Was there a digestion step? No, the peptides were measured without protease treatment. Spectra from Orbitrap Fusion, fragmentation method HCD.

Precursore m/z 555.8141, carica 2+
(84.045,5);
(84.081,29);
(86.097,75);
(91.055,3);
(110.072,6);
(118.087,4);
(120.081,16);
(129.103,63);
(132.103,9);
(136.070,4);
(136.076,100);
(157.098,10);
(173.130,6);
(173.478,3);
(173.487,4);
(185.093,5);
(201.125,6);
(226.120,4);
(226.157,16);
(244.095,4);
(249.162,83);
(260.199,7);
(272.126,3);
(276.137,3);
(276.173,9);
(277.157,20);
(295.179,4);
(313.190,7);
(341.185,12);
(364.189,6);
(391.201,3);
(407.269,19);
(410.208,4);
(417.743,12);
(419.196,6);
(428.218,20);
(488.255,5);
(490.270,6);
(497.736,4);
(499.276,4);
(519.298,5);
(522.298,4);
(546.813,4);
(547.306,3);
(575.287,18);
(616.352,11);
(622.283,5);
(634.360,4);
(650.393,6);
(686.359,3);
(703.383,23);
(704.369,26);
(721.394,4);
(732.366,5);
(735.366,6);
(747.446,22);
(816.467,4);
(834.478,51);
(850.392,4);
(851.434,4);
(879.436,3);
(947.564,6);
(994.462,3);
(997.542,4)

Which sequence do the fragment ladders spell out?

The precursor ion (m/z 555.8141, charge 2+) has a neutral mass of 1109.614 Da.

y series, read from the C-terminus, starting from water plus a proton (19.018):
y1 132.103: +113.085 = L/I
y2 260.199: +128.096 = K
y3 407.269: +147.070 = F
y4 522.298: +115.029 = D
y5 650.393: +128.095 = K
y6 747.446: +97.053 = P
y7 834.478: +87.032 = S
y8 947.564: +113.086 = L/I
MH+ exceeds the last y ion by 163.06, corresponding to Y

Reading the b ions from the N-terminus, with a proton (1.007) as the start:
b2 277.157: +276.150 = a gap that fits L/I + Y (order open)
b3 364.189: +87.032 = S
b 704.369: +340.180 = unidentified residues
b 851.434: +147.065 = F
Delta (MH+ - H2O - last b): 241.18 = a gap that fits K + L/I (order open)

This spectrum was matched to YISPKDFKI, which has a computed mass of 1109.612 Da. Telling L from I takes more than these masses.

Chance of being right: 99%
Peak annotations: 136.076 is Y immonium, 249.162 is a(2), 86.097 is L/I immonium, 834.478 is y(7), 84.081 is K-NH3 immonium, 704.369 is b(6), 747.446 is y(6), 277.157 is b(2), 428.218 is int. SPKD, 407.269 is y(3), 226.157 is int. PK, 120.081 is F immonium, 341.185 is int. PKD, 417.743 is y(7)^2, 616.352 is int. PKDFK, 157.098 is int. SP-CO, 132.103 is y(1), 276.173 is int. FK, 260.199 is y(2), 313.190 is int. SPK, 947.564 is y(8), 364.189 is b(3), 490.270 is b(8)^2, 201.125 is int. IS, 650.393 is y(5), 173.130 is int. IS-CO, 185.093 is int. SP, 519.298 is int. KDFK, 488.255 is int. PKDF, 816.467 is y(7)-H2O, 522.298 is y(4), 851.434 is b(7), 546.813 is precursor-H2O^2, 295.179 is int. SPK-H2O, 686.359 is b(6)-H2O, 391.201 is int. KDF, 547.306 is precursor-NH3^2